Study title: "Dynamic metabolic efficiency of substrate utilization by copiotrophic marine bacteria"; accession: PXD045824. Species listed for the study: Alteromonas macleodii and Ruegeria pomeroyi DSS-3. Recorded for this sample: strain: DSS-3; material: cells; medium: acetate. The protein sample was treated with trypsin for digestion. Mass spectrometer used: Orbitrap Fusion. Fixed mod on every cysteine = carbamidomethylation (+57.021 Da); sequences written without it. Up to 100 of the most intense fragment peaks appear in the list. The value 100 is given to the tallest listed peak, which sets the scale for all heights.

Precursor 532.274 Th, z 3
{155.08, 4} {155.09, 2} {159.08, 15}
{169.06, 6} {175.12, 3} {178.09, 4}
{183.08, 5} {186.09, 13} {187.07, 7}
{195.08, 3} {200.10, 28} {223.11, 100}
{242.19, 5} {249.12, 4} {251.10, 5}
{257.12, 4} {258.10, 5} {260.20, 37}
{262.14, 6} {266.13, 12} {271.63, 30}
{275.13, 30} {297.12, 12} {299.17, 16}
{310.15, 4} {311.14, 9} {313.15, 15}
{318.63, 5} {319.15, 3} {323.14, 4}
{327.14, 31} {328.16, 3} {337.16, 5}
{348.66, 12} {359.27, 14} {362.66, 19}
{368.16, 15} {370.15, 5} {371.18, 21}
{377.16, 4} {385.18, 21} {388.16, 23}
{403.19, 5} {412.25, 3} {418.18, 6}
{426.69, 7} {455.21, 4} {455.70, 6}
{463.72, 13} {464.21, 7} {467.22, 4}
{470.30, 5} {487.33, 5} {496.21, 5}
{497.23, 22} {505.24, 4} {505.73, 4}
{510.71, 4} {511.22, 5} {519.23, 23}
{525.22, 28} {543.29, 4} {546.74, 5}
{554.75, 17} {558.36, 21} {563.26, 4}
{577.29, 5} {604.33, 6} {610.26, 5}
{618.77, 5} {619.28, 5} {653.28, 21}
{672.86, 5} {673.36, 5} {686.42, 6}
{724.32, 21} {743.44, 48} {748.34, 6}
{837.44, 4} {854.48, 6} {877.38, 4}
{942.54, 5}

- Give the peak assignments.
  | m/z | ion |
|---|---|
| 260.20 | y2 |
| 359.27 | y3 |
| 487.33 | y4 |
| 558.36 | y5 |
| 686.42 | y6 |
| 743.44 | y7 |
| 942.54 | y9 |
| 604.33 | y11^2 |
| 672.86 | y12^2 |
| 251.10 | b2 |
| 388.16 | b3 |
| 525.22 | b4 |
| 653.28 | b5 |
| 327.14 | b5^2 |
| 724.32 | b6 |
| 362.66 | b6^2 |
| 426.69 | b7^2 |
| 455.21 | b8^2 |
| 519.23 | b9^2 |
| 554.75 | b10^2 |
| 618.77 | b11^2 |
| 242.19 | y2-H2O |
| 470.30 | y4-NH3 |
| 854.48 | y8-NH3 |
| 370.15 | b3-H2O |
| 318.63 | b5-NH3^2 |
| 418.18 | b7-NH3^2 |
| 510.71 | b9-NH3^2 |
| 610.26 | b11-NH3^2 |
| 223.11 | a2 |
| 497.23 | a4 |
| 186.09 | internal-QG |
| 200.10 | internal-QA |
| 257.12 | internal-AQG |
| 266.13 | internal-HQ |
| 275.13 | internal-HH |
| 299.17 | internal-AQV |
| 328.16 | internal-QAQ |
| 337.16 | internal-HQA |
| 403.19 | internal-HHQ |
| 412.25 | internal-AQVL |
| 673.36 | y12^2 M+1 |

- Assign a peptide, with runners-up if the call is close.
  SYHHQAQGQAQVLK
Conf.: very strong

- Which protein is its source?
  Xanthine-guanine phosphoribosyltransferase (gpt, Q5LRI5, Ruegeria pomeroyi), residues 76 to 89.

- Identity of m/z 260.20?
  Ion: y2. m/z: 260.20. Corresponds to the last 2 residues (LK), charge 1+.

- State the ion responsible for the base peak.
  Ion a2 is the peak at m/z 223.11: the first 2 residues (SY), charge 1+, minus CO.